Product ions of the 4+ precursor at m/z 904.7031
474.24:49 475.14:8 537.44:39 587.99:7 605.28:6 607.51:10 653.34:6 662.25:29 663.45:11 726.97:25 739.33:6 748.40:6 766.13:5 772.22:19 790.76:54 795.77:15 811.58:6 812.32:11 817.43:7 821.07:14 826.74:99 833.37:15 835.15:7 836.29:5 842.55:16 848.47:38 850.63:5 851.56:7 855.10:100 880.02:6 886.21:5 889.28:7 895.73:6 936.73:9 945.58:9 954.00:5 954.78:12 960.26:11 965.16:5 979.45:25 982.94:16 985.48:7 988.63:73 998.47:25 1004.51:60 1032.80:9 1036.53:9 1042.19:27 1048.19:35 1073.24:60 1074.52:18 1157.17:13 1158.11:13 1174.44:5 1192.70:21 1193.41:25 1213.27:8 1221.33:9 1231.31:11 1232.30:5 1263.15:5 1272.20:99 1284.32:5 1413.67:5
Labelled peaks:
m/z 474.24: y4
m/z 605.28: y5
m/z 662.25: y6
m/z 1073.24: y10
m/z 537.44: y10^2
m/z 1174.44: y11
m/z 821.07: y17^2
m/z 954.78: y20^2
m/z 982.94: y21^2
m/z 739.33: b7
m/z 726.97: b12^2
m/z 826.74: b15^2
m/z 855.10: b16^2
m/z 988.63: b19^2
m/z 1193.41: b24^2
m/z 1272.20: b26^2
m/z 945.58: y20-H2O^2
m/z 1263.15: b26-H2O^2
m/z 790.76: b14^2 or y7
m/z 960.26: b18^2 or y9
m/z 475.14: y4 13C
Candidate: [TMT6plex]-GGAGPP[Oxidation]GP[Oxidation]EGGK[TMT6plex]GAAGPP[Oxidation]GPP[Oxidation]GAAGTP[Oxidation]GLQGMP[Oxidation]GER
Probability: 0.25
Alternatives: [TMT6plex]-GGAGP[Oxidation]P[Oxidation]GPEGGK[TMT6plex]GAAGPP[Oxidation]GPP[Oxidation]GAAGTP[Oxidation]GLQGMP[Oxidation]GER (prob. 0.05)
Too few site-determining ions to place the modification firmly.

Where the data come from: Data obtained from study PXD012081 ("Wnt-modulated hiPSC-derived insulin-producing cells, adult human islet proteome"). The specimen is from Homo sapiens. Protein digestion was performed with trypsin. The measurements used Orbitrap Fusion as the mass spectrometer and CID for fragmentation. Fragments were measured at unit resolution, so match them within 0.5 m/z.